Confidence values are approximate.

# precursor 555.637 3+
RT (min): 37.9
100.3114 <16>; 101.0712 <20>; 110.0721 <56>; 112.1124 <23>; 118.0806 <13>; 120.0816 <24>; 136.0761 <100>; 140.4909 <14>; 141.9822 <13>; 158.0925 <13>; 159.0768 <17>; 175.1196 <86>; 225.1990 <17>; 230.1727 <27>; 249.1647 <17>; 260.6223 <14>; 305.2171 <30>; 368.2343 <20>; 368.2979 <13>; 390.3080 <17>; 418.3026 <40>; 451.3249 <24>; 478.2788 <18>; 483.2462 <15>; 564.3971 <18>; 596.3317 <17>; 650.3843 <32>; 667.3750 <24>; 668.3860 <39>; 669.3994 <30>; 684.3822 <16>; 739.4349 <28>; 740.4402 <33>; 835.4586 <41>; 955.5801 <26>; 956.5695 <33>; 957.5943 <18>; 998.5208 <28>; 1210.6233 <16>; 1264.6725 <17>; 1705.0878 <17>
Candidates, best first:
- (tmtpro)-LYSAVC(cam)ALGNHR, probability 0.99
Modifications: a TMTpro tag on the N-terminus and carbamidomethylation on C6; Molecular formula: C66[13C]7H118N20[15N]2O20S; Matched intensity: 50%; Backbone bonds with an ion: 7 of 11; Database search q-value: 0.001; Precursor neutral mass: 1663.889 Da; Order not fixed by the main ion series: Y2-S3, V5-C6, G9-H11
Fragment annotation: immonium Y 136.08, y_1 175.12, immonium H 110.07, b_1 418.30, b_3 668.39, b_3-H2O 650.38, intact tag 305.22, b_4 739.43, b_6 998.52, y_6 667.38, internal-SA 159.08, a_1 390.31, y_5 596.33, y_4 483.25, y_1-NH3 158.09

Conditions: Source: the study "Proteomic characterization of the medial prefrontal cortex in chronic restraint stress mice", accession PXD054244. The sample was prepared from Mus musculus. The sample: material: medial prefrontal cortex. Proteolysis was carried out with trypsin. Instrument used: Orbitrap Fusion Lumos.